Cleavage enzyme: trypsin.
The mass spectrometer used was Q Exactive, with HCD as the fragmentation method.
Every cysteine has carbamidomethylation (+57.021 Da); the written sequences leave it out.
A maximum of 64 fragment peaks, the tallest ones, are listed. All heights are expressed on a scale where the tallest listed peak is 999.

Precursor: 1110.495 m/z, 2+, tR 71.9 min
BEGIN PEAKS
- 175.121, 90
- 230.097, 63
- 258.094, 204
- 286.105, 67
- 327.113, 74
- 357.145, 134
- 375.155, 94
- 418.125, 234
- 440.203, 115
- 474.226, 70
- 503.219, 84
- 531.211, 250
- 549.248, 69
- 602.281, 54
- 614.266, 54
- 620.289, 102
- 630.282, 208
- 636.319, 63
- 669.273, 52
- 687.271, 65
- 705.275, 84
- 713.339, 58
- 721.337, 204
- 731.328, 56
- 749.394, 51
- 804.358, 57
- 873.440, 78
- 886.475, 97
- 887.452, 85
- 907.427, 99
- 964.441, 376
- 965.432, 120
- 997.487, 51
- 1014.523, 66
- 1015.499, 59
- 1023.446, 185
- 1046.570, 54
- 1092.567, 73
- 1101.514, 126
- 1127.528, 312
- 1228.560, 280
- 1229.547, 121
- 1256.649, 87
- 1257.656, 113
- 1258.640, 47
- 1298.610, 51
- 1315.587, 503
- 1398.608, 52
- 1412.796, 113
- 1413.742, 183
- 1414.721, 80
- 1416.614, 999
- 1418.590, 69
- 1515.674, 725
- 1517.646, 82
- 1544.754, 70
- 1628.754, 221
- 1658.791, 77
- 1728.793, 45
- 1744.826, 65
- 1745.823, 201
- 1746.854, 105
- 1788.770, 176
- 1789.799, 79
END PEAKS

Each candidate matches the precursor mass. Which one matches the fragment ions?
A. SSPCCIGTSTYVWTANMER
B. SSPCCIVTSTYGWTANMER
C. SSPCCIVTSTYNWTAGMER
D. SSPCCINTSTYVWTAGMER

B, that is, SSPCCIVTSTYGWTANMER.

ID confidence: 0.99
Ions assigned: y1 (175.121), y4 (549.248), y5 (620.289), y6 (721.337), y7 (907.427), y8 (964.441), y10 (1228.560), y11 (1315.587), y12 (1416.614), y13 (1515.674), y14 (1628.754), y15 (1788.770), y17++ (1023.446), b6 (705.275), b7 (804.358), y5-H2O (602.281), y12-H2O (1398.608), b6-H2O (687.271), internal-PC-CO (230.097), internal-PC (258.094), internal-PCC (418.125), internal-PCCI (531.211), internal-PCCIV (630.282), internal-PCCIVT (731.328)